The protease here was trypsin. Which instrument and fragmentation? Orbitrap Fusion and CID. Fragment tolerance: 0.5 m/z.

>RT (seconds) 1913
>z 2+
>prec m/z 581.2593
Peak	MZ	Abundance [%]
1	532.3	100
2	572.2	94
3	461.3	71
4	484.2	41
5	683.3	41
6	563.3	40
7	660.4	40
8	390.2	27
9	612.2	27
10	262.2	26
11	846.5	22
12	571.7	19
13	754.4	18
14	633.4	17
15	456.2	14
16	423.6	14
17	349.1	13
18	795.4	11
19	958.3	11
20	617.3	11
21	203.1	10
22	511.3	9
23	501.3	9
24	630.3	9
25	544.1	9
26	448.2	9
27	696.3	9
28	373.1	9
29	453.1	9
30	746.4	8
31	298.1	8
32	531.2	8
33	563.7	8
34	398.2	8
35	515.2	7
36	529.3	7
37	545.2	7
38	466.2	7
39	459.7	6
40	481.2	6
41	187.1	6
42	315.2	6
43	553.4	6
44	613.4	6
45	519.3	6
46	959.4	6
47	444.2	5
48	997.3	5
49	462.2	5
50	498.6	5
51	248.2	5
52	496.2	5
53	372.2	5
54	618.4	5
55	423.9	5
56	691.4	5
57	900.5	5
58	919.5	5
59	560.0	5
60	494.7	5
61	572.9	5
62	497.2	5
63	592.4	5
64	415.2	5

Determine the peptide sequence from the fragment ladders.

In neutral form, the 2+ precursor at m/z 581.2593 has a mass of 1160.504 Da.

Start at 19.018 (water plus a proton) and follow the y series from the C-terminus:
y2 262.2: +243.2 = a gap that fits D + K/Q, or E + N, or G + W, or R + S (order open)
y3 390.2: +128.0 = K/Q
y4 461.3: +71.1 = A
y5 532.3: +71.0 = A
y6 660.4: +128.1 = K/Q
y7 846.5: +186.1 = W
Delta mass, final y ion to intact peptide (MH+): 315.0 = a gap that fits E + W (order open)

In the b series, reading runs from the N-terminus and begins at a proton (1.007):
b(n) 187.1: +186.1 = a gap that fits W, or A + D, or E + G, or S + V (order open)
b(n) 630.3: +443.2 = residues left unassigned
b(n) 900.5: +270.2 = a gap that fits N + R (order open)
Last b -> MH+ - H2O (whole peptide): 243.0 = a gap that fits D + K/Q, or E + N, or G + W, or R + S (order open)

Joining the ladders at b 187.1 and y 846.5: 128.9 = E

Putting the steps together: [gap 186.1]EW(K/Q)AA(K/Q)[gap 243.2]. This is not a full sequence.

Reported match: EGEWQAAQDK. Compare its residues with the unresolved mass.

EG weighs 186.064, for the gap of 186.1.
DK weighs 243.122, for the gap of 243.2.
Total: 1160.510 Da calculated, 1160.504 Da from the precursor.

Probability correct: 99%
Ion assignments:
y2: 262.2
y3: 390.2
y4: 461.3
y5: 532.3
y6: 660.4
y7: 846.5
y7^2+: 423.9
b2: 187.1
b5: 630.3
b8: 900.5
y3-H2O: 372.2
y3-NH3: 373.1
y4-NH3: 444.2
y5-NH3: 515.2
b3-H2O: 298.1
b4-H2O: 484.2
b5-H2O: 612.2
b6-H2O: 683.3
b7-H2O: 754.4
b9-H2O: 997.3
precursor-H2O^2+: 572.2
y4 isotope: 462.2